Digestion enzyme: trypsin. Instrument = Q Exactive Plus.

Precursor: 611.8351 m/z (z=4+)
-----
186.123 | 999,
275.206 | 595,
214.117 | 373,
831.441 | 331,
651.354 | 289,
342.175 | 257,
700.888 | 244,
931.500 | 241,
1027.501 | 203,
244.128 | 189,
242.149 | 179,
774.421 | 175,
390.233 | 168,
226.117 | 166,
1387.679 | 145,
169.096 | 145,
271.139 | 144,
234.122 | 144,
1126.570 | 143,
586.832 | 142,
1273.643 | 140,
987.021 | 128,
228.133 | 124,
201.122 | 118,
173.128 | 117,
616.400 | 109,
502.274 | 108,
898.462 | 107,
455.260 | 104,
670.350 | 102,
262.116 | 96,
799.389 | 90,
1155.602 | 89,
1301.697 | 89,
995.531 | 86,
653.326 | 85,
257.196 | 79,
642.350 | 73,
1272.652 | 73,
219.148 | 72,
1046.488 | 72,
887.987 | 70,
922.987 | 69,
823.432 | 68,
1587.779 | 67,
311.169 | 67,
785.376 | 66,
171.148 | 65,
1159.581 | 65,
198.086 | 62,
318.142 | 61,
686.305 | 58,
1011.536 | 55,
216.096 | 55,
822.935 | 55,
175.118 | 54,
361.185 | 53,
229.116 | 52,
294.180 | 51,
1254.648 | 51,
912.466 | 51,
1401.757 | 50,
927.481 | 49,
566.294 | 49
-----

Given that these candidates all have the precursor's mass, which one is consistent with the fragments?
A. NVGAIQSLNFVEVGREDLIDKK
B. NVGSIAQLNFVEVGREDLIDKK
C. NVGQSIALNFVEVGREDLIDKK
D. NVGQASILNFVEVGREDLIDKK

Answer: A
Looking at matched b and y ions, we get 18 for A, 14 for B, 14 for C and 14 for D.

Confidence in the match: 99%
Assignments: 173.128: internal-SL-CO, 186.123: a2, 198.086: internal-QS-H2O, 201.122: internal-SL, 214.117: b2, 216.096: internal-QS, 228.133: internal-LN, 229.116: internal-VE, 234.122: internal-NF-CO, 242.149: internal-IQ, 244.128: internal-DK, 257.196: y2-H2O, 262.116: internal-NF, 271.139: b3, 275.206: y2, 342.175: b4, 361.185: internal-NFV, 390.233: y3, 455.260: b5, 566.294: b6-NH3, 586.832: y10^2, 616.400: y5, 642.350: y11-H2O^2, 651.354: y11^2, 653.326: b7-NH3, 670.350: b7, 700.888: y12^2, 774.421: y13^2, 822.935: y14-NH3^2, 823.432: y14-NH3^2+i, 831.441: y14^2, 887.987: y15^2, 922.987: y16-NH3^2, 931.500: y16^2, 987.021: y17-NH3^2, 995.531: y17^2, 1254.648: b12-H2O, 1272.652: b12, 1301.697: y11